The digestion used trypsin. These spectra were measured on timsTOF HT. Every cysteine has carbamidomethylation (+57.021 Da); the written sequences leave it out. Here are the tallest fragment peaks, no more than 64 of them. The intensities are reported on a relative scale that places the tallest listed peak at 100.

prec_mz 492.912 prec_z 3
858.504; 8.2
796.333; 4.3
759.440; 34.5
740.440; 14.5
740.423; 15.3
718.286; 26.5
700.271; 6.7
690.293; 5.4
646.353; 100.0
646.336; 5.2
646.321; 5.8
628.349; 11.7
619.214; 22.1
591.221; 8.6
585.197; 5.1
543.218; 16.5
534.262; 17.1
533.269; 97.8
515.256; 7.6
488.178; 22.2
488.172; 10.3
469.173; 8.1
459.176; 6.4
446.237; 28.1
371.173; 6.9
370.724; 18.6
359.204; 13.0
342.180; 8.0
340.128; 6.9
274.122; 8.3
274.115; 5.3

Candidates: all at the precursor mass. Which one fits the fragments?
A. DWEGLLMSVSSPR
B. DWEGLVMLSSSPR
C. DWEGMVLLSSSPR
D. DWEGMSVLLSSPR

C - DWEGMVLLSSSPR.

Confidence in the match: 0.99
Fragment annotation:
* 359.20 = y3+
* 446.24 = y4+
* 533.27 = y5+
* 646.35 = y6+
* 759.44 = y7+
* 858.50 = y8+
* 488.18 = b4+
* 619.21 = b5+
* 718.29 = b6+
* 342.18 = y3-NH3+
* 515.26 = y5-H2O+
* 628.35 = y6-H2O+
* 700.27 = b6-H2O+
* 274.12 = a2+
* 591.22 = a5+
* 690.29 = a6+